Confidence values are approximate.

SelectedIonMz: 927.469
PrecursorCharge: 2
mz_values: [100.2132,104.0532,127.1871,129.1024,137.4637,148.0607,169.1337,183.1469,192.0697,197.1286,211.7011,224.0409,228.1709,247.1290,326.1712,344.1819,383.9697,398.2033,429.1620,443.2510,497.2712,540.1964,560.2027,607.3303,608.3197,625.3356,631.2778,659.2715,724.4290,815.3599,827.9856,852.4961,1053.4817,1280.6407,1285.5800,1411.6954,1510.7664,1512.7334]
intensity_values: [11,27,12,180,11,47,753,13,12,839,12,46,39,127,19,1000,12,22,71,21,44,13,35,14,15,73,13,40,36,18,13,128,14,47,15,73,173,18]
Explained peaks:
* 104.0532 = imm. M
* 148.0607 = y1
* 169.1337 = int. PV-CO
* 197.1286 = int. PV
* 228.1709 = b2
* 247.1290 = y2
* 326.1712 = y3-H2O
* 344.1819 = y3
* 398.2033 = int. PVSN
* 429.1620 = int. PTDD
* 443.2510 = y4
* 497.2712 = int. PVSNV
* 560.2027 = int. PTDDM
* 625.3356 = int. PVSNVQ
* 659.2715 = int. PTDDMV
* 724.4290 = b7
* 852.4961 = b8
* 1280.6407 = b12
* 1411.6954 = b13
* 1510.7664 = b14
Candidates, best first: {"VKPVSNVQPTDDMVPVE": 0.99}
PTMs: none
Matched intensity: 89%
Bonds covered: 8 of 16
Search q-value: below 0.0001
Protein: DNA-directed RNA polymerase subunit beta' (rpoC, P37871)
Position in protein: 1183-1199
Taxon: Bacillus subtilis
Neutral mass: 1852.923 Da
Residues whose order the peaks leave open: V1-K2, P3-V7, P9-D12

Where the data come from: Taxonomy: Bacillus subtilis subsp. subtilis str. 168. Sample conditions: strain: 168. Protein digestion was performed with trypsin. These spectra were measured on Q Exactive.